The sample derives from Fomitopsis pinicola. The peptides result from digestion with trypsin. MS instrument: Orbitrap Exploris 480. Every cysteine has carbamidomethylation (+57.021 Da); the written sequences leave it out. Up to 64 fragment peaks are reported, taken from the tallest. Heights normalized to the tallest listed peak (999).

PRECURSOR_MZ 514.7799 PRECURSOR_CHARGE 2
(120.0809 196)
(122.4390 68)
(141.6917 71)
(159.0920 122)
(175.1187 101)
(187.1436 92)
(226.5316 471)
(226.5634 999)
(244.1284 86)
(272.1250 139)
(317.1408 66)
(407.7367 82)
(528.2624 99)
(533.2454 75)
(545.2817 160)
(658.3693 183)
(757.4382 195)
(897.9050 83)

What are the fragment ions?
159.0920	imm(W)
175.1187	y1
244.1284	a3
272.1250	b3
528.2624	y4-NH3
545.2817	y4
658.3693	y5
757.4382	y6

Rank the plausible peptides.
DGVVLPWSR
Reliability: 99%

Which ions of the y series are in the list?
y1, y4, y5 and y6.

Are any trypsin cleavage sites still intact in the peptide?
It has none.

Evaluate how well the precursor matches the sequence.
The calculated m/z comes out at 514.7798, for an error of +0.2 ppm.

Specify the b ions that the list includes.
b3.